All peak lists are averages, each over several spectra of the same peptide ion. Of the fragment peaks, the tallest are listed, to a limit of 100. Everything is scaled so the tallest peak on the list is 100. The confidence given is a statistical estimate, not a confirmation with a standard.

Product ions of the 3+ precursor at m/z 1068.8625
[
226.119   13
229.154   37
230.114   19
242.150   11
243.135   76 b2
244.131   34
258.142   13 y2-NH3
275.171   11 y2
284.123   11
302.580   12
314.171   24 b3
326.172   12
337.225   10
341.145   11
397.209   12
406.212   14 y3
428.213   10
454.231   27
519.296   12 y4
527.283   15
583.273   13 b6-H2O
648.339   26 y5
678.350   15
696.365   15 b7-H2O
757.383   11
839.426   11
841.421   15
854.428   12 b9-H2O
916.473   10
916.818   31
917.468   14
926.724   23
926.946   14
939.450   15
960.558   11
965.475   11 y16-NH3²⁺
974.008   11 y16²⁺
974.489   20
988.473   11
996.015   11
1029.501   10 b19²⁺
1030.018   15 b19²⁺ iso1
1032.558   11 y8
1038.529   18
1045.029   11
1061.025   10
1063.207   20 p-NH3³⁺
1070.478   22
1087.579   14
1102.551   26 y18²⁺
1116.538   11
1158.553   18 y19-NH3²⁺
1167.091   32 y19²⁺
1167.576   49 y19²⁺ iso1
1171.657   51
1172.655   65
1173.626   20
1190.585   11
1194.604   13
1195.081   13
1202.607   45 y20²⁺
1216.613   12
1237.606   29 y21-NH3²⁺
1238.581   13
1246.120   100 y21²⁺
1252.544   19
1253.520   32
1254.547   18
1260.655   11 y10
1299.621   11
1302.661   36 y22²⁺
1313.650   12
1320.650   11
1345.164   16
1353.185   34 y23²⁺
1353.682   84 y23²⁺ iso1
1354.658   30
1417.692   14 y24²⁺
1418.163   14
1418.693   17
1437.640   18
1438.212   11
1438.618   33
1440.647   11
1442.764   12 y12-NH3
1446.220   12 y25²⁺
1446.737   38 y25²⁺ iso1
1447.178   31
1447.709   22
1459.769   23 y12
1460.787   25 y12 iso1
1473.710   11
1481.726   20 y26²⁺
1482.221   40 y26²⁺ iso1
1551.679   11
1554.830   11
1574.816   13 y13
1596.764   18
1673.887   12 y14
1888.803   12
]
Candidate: LEAGETLSAEEQSWVDAKLDRIDELMQK [99%]
Modifications: none
Molecular formula: C137H222N36O50S
Intensity explained: 47%
Taxon: Escherichia coli
Order not shown by the fragments: L1-E2, E11-Q12, S13-W14, A17-K18, R21-D23, Q27-K28

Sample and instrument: Sample origin: Escherichia coli. The fragmentation method was HCD.